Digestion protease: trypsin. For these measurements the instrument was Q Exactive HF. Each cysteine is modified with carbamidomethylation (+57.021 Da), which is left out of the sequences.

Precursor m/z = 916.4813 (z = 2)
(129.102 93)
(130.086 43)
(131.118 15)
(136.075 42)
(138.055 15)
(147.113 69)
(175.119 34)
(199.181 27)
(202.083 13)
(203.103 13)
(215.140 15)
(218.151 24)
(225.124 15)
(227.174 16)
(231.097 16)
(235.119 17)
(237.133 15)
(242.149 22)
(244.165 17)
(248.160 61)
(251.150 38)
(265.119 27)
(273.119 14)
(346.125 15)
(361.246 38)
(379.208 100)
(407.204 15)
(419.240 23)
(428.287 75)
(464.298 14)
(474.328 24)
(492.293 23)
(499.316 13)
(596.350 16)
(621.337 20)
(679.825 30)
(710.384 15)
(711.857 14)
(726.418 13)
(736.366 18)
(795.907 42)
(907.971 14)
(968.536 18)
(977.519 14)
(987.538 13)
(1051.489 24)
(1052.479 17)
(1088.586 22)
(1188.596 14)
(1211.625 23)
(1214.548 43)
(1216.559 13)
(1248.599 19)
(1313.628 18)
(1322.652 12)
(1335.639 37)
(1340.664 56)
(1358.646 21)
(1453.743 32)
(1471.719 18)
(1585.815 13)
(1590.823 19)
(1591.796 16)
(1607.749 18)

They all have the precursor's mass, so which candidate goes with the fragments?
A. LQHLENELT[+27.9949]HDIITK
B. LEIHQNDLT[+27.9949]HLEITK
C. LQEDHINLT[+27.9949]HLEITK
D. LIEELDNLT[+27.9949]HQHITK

Answer: A
The b and y ion matches total 20 for A, 7 for B, 8 for C and 6 for D.

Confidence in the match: highly likely
Ion assignments: 129.102 y(1)-H2O; 130.086 y(1)-NH3; 147.113 y(1); 199.181 int(II-CO); 215.140 int(IT); 225.124 b(2)-NH3; 227.174 int(II); 242.149 b(2); 248.160 y(2); 251.150 int(HL); 361.246 y(3); 379.208 b(3); 464.298 a(4); 474.328 y(4); 492.293 b(4); 621.337 b(5); 679.825 b(11)^2+; 726.418 y(6); 736.366 b(12)^2+; 795.907 y(13)^2+; 907.971 precursor-NH3^2+; 968.536 y(8); 977.519 b(8); 1211.625 y(10); 1322.652 y(11)-H2O; 1340.664 y(11); 1358.646 b(11); 1453.743 y(12); 1471.719 b(12); 1590.823 y(13)